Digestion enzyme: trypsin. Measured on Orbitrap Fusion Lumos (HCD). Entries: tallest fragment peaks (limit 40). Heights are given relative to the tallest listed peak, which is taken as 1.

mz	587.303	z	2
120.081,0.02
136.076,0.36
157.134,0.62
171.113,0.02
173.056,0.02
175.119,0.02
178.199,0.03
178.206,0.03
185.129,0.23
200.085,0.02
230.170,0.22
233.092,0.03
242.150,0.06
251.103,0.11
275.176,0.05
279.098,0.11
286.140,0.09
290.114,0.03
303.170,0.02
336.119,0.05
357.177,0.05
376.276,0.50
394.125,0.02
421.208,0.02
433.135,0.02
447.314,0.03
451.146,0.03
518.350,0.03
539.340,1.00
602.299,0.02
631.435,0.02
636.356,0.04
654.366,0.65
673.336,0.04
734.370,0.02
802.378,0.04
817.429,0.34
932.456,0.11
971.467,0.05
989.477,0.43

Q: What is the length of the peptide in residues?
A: Length: 8 residues.

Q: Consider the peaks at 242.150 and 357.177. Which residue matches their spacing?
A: The two peaks differ by 115.027; this matches aspartate (D), residue mass 115.027.

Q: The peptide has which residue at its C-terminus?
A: K = lysine.

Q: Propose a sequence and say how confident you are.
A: ALGDYDYK[TMT6plex], near certain

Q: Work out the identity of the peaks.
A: 136.076 -> imm Y; 157.134 -> a2; 171.113 -> int(LG); 173.056 -> int(GD); 185.129 -> b2; 230.170 -> whole tag; 242.150 -> b3; 251.103 -> int(DY-CO); 279.098 -> int(DY); 286.140 -> int(LGD); 336.119 -> int(GDY); 357.177 -> b4; 376.276 -> y1; 394.125 -> int(DYD); 451.146 -> int(GDYD); 539.340 -> y2; 636.356 -> y3-H2O; 654.366 -> y3; 817.429 -> y4; 932.456 -> y5; 971.467 -> y6-H2O; 989.477 -> y6

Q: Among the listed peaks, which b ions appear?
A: b2, b3 and b4.